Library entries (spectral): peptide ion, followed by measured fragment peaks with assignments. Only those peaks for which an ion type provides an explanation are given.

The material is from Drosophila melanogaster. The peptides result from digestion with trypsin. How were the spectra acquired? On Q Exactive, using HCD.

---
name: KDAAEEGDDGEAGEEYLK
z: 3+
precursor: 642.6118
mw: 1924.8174
Mz: [738.366, 102.055, 809.404, 136.076, 129.102, 147.113, 187.071, 129.066, 130.086, 258.108, 260.197, 988.383, 316.113, 515.248, 552.304, 101.071, 315.167, 226.118, 423.261, 143.082, 931.358, 644.289, 386.204, 816.335, 173.056, 681.346, 1117.428, 244.129, 387.152, 297.157]
y: [100.0, 90.9, 83.4, 80.3, 68.3, 67.3, 51.3, 34.8, 32.8, 31.8, 31.6, 28.1, 25.9, 25.6, 25.2, 24.3, 23.0, 22.7, 22.2, 21.9, 21.7, 21.4, 19.1, 19.0, 17.3, 17.3, 17.3, 15.9, 15.4, 14.8]
label: ["y6", "imm(E)", "y7", "imm(Y)", "y1-H2O", "y1", "int DA", "int AG", "y1-NH3", "int DAA", "y2", "b10", "int EEG", "b5", "y4", "int AG-CO", "b3", "b2-H2O", "y3", "int AA", "b9", "b6", "b4", "b8", "int GD", "y5", "b11", "b2", "int DAAE", "b3-H2O"]
Estimated confidence: very high, 99%